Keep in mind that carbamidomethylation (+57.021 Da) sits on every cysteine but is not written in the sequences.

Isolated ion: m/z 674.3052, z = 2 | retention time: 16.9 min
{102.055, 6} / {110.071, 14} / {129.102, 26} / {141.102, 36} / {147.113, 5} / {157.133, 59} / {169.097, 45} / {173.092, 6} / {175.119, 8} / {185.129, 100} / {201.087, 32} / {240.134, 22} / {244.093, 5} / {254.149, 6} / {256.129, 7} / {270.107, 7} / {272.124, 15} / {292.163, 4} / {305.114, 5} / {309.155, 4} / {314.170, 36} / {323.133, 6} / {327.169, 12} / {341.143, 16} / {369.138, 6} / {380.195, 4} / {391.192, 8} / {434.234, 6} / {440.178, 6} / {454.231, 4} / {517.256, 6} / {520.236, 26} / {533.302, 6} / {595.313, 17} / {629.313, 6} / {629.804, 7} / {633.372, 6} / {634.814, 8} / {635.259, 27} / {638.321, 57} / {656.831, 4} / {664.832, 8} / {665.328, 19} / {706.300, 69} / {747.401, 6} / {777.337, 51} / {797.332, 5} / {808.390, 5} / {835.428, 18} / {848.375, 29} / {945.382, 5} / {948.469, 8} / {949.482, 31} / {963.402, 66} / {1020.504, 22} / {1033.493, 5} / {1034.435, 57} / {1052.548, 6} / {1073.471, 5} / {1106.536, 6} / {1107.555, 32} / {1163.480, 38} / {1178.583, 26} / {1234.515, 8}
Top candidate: LAEAS[Formyl]AAADESER [0.90]
PTMs: formylation on S5
Theoretical neutral mass: 1346.5950 Da
Precursor error: +0.6 ppm
Share of listed intensity explained: 53%
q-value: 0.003
Protein's organism: Psylliodes chrysocephalus
Measured neutral mass: 1346.596 Da
Annotated peaks: 175.12 (y1); 391.19 (y3); 520.24 (y4); 635.26 (y5); 706.30 (y6); 777.34 (y7); 848.38 (y8); 963.40 (y9); 1034.44 (y10); 1163.48 (y11); 1234.52 (y12); 185.13 (b2); 314.17 (b3); 945.38 (y9-H2O); 157.13 (a2); 173.09 (internal-AE-CO); 201.09 (internal-AE); 272.12 (internal-AEA); 102.06 (imm. E)

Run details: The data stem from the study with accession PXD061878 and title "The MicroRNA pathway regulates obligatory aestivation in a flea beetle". In terms of species, the sample is from Psylliodes chrysocephalus. Recorded for this sample: material: whole body, adult females (pool of 4). Digestion: trypsin. MS/MS on Q Exactive, fragmentation by HCD.